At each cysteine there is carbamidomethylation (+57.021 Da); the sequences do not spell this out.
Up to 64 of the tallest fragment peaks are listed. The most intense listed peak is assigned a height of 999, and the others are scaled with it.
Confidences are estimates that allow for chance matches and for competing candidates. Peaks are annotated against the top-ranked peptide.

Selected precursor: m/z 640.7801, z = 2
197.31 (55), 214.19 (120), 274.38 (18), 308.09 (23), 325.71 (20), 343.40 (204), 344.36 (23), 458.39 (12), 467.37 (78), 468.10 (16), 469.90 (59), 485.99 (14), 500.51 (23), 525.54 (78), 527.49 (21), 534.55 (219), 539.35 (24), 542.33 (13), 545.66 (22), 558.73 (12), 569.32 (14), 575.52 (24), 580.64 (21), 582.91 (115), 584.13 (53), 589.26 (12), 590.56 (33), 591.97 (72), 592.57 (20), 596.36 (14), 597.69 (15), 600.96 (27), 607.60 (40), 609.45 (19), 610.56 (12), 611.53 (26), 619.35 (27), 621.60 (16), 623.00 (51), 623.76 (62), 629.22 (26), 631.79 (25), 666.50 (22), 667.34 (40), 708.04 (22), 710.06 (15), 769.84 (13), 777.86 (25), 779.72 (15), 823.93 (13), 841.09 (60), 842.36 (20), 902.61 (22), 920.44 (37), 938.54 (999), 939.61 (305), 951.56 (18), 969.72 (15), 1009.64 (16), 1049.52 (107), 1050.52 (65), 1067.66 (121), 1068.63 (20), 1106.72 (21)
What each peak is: 197.31 b(2)-NH3, 214.19 b(2), 343.40 b(3), 469.90 y(8)(2+), 500.51 y(4), 527.49 b(5), 534.55 y(9)(2+), 569.32 y(5)-H3PO4, 667.34 y(5), 920.44 y(8)-H2O, 938.54 y(8), 939.61 y(8) 13C, 1049.52 y(9)-H2O, 1067.66 y(9), 1068.63 y(10)-H3PO4, 1106.72 b(10)
Peptide: NVEPSSS(+79.97)PEVR, 0.95
Mods: phosphorylation on S7
Elemental formula: C49H82N15O23P
Theoretical neutral mass: 1279.5446 Da
Error: +0.8 ppm
Intensity explained: 63%
Bond coverage: 6 of 10
Neutral mass: 1279.546 Da

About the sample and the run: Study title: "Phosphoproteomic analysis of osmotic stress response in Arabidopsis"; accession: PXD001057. Material from Arabidopsis thaliana was analysed. Conditions of this sample: strain: Columbia-0; genotype: wild type; time: 10 d growth, 5 min treatment; medium: modified Murashige and Skoog liquid medium with 1% sucrose; extract: soluble fraction, phosphopeptides enriched by TiO2; fraction: SCX fraction 5. The experiment used LTQ Orbitrap as its mass spectrometer. Low-resolution MS/MS; allow 0.5 m/z on fragment masses.